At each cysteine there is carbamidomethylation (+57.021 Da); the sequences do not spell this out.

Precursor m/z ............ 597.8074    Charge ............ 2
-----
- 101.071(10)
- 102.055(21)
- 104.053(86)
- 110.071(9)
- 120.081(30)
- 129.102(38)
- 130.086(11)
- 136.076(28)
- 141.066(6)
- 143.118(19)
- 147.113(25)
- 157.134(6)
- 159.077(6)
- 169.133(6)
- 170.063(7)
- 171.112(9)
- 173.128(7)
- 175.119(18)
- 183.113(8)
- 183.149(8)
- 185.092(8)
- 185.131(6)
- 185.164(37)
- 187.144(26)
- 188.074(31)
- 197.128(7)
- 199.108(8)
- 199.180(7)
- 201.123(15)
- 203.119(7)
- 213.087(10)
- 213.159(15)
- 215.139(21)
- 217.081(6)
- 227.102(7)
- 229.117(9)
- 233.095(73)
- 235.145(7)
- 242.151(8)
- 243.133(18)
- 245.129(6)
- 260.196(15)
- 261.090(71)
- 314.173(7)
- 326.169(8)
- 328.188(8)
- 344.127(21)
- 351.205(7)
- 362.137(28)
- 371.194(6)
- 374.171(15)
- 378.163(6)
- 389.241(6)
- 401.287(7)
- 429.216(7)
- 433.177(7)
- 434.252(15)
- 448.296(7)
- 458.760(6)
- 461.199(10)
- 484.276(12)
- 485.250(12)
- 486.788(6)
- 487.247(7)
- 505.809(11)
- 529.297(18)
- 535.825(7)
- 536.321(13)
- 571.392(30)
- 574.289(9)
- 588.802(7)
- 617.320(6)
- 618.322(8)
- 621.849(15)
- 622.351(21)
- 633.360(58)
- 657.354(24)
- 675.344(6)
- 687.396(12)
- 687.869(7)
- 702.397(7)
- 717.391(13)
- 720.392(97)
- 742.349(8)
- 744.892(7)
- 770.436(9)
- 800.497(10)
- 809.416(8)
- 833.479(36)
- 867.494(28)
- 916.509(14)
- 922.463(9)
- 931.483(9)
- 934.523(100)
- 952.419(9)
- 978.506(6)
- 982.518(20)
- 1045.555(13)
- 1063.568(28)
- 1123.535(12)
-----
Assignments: 147.113 is y_1, 260.196 is y_2, 389.241 is y_3, 633.360 is y_5, 720.392 is y_6, 833.479 is y_7, 934.523 is y_8, 1063.568 is y_9, 261.090 is b_2, 362.137 is b_3, 129.102 is y_1-H2O, 130.086 is y_1-NH3, 916.509 is y_8-H2O, 458.760 is y_8-H2O++, 1045.555 is y_9-H2O, 344.127 is b_3-H2O, 233.095 is a_2, 588.802 is precursor-H2O++, 173.128 is internal-IS-CO, 183.113 is internal-IS-H2O, 185.092 is internal-SP, 187.144 is internal-TI-CO, 197.128 is internal-TI-H2O, 201.123 is internal-IS, 215.139 is internal-TI, 243.133 is internal-EL, 245.129 is internal-PF, 374.171 is internal-PFE, 461.199 is internal-SPFE, 102.055 is E immonium, 104.053 is M immonium, 120.081 is F immonium
Peptide matches:
1. METISPFELK, very strong, 99%
Monoisotopic mass: 1193.6002 Da
Precursor mass error: +0.0 ppm
Matched intensity: 55%

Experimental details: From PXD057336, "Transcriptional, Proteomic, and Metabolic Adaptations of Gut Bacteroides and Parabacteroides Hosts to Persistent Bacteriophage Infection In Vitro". Digestion was done with trypsin. The measurements used Orbitrap Exploris 480 as the mass spectrometer and HCD for fragmentation.